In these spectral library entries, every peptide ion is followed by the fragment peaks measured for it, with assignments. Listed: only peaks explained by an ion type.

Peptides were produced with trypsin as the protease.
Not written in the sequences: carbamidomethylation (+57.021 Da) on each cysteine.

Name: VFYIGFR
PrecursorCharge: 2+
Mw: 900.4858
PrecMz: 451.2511
mzs: [175.124, 219.157, 283.146, 311.135, 362.180, 379.206, 475.271, 492.295, 655.348, 802.406]
intensities: [28, 36, 30, 14, 14, 35, 14, 35, 100, 58]
ion: ["y1", "a2", "internal FY-CO", "internal FY", "y3-NH3", "y3", "y4-NH3", "y4", "y5", "y6"]
Posterior probability: 99%

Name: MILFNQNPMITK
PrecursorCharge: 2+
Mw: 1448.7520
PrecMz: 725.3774
mzs: [217.143, 230.153, 245.134, 248.165, 262.122, 342.186, 343.149, 358.217, 361.247, 390.181, 443.231, 589.330, 703.370, 945.488, 1092.542, 1205.604]
intensities: [100, 4, 27, 15, 4, 9, 9, 6, 9, 3, 5, 31, 7, 6, 6, 4]
ion: ["a2", "y2-H2O", "b2", "y2", "internal FN", "internal PMI", "internal NPM", "b3", "y3", "internal FNQ", "internal PMIT", "y5", "y6", "y8", "y9", "y10"]
Posterior probability: 99%